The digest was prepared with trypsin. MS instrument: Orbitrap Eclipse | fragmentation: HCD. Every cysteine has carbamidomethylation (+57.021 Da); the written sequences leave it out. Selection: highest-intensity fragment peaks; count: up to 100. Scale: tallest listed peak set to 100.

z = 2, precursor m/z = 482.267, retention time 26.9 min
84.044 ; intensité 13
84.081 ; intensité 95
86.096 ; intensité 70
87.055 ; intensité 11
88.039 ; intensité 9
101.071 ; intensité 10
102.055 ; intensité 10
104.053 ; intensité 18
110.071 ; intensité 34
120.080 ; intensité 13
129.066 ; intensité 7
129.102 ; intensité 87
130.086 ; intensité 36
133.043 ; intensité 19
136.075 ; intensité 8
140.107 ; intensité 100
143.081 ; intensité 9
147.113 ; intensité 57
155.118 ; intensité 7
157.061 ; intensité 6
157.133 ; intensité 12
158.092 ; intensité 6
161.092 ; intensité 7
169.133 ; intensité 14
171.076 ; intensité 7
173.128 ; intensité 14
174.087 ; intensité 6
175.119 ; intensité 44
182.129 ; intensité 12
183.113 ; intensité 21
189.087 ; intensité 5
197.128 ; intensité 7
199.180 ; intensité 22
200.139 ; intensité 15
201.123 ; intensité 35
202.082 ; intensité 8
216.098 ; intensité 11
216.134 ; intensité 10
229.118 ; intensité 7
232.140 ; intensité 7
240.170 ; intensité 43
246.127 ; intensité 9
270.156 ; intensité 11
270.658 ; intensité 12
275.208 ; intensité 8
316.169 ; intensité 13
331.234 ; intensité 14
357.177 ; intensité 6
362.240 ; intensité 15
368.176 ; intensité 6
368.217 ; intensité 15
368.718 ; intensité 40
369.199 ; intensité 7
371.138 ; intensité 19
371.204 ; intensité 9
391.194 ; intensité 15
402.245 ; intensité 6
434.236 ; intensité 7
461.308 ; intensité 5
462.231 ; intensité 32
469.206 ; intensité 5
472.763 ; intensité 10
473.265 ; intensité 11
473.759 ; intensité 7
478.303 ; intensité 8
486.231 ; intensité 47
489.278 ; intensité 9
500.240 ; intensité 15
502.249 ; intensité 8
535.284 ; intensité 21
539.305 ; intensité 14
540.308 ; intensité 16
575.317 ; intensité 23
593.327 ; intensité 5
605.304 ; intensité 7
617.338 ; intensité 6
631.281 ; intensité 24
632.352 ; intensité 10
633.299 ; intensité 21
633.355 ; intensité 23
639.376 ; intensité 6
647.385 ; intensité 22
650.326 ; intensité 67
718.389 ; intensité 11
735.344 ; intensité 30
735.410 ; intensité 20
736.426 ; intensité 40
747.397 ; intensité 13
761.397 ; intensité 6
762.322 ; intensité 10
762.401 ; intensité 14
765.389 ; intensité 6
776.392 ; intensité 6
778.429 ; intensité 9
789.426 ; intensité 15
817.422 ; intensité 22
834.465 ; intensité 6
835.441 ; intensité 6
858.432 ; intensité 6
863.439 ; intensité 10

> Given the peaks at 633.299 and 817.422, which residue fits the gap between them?
The spacing comes out at 184.123. That corresponds to lysine (K) with propionylation, residue mass 184.121.

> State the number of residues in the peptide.
The peptide has 7 residues.

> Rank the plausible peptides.
RVDDFK[Propionyl]K - 0.90

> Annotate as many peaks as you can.
147.113  y1
331.234  y2
478.303  y3
593.327  y4
371.204  b3
486.231  b4
633.299  b5
817.422  b6
129.102  y1-H2O
130.086  y1-NH3
575.317  y4-H2O
469.206  b4-NH3
605.304  a5
789.426  a6
473.265  p-H2O^2
84.081  imm(K-NH3)
88.039  imm(D)
120.080  imm(F)

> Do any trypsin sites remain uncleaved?
1 missed, following R1.